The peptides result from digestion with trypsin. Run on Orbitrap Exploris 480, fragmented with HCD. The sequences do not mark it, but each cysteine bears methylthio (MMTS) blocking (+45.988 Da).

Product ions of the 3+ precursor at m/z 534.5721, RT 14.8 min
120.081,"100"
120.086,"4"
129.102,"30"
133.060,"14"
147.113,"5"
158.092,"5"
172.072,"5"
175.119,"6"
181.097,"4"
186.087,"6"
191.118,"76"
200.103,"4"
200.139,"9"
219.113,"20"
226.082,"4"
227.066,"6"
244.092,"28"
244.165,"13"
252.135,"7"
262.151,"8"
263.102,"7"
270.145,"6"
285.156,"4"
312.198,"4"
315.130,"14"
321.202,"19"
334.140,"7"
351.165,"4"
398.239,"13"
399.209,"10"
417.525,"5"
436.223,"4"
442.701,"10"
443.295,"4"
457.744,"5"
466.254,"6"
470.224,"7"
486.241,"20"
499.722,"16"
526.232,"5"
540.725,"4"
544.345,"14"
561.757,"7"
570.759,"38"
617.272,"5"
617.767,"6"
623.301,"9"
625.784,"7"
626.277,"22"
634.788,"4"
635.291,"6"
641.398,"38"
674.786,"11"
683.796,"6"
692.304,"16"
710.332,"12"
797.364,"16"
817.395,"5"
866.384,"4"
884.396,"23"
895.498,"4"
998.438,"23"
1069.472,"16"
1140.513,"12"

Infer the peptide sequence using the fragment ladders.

The 3+ precursor at m/z 534.5721 corresponds to a neutral mass of 1600.694 Da.

y series, reading in from the C-terminus, initial value water plus a proton (19.018):
y1 175.119: +156.101 = R
y2 262.151: +87.032 = S
y3 399.209: +137.058 = H
y4 486.241: +87.032 = S
y5 623.301: +137.060 = H
y6 710.332: +87.031 = S
y7 797.364: +87.032 = S
y8 884.396: +87.032 = S
y9 998.438: +114.042 = N
y10 1069.472: +71.034 = A
y11 1140.513: +71.041 = A
Delta mass, final y ion to intact peptide (MH+): 461.19 = a gap, left open

The b-ion series, read from the N-terminus, with a start of 1.007 (one proton):
b2 219.113: +218.106 = a gap that could be A + F
b3 334.140: +115.027 = D

Joining the ladders at b 334.140 and y 1140.513: 128.06 = Q

These singly charged ions give only part of the sequence: (218.106 Da)DQAANSSSHSHSR.

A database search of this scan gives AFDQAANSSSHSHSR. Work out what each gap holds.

218.106 = AF (calculated 218.106)
The whole peptide comes to 1600.698 Da, against 1600.694 measured.

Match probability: 0.99
Fragment ions: 120.081 is immonium F | 191.118 is a2 | 570.759 is y11^2 | 244.092 is internal DQ | 998.438 is y9 | 884.396 is y8 | 626.277 is y12-17^2 | 486.241 is y4 | 219.113 is b2 | 797.364 is y7 | 1069.472 is y10 | 499.722 is y9^2 | 692.304 is y13^2 | 315.130 is internal DQA | 710.332 is y6 | 1140.513 is y11 | 399.209 is y3 | 442.701 is y8^2 | 623.301 is y5 | 262.151 is y2 | 263.102 is internal FD | 334.140 is b3 | 625.784 is y12-18^2 | 561.757 is y11-18^2 | 186.087 is internal AN | 683.796 is y13-17^2 | 635.291 is y12^2+i | 175.119 is y1 | 526.232 is y10-18^2 | 158.092 is y1-17 | 866.384 is y8-18 | 200.103 is internal QA | 634.788 is y12^2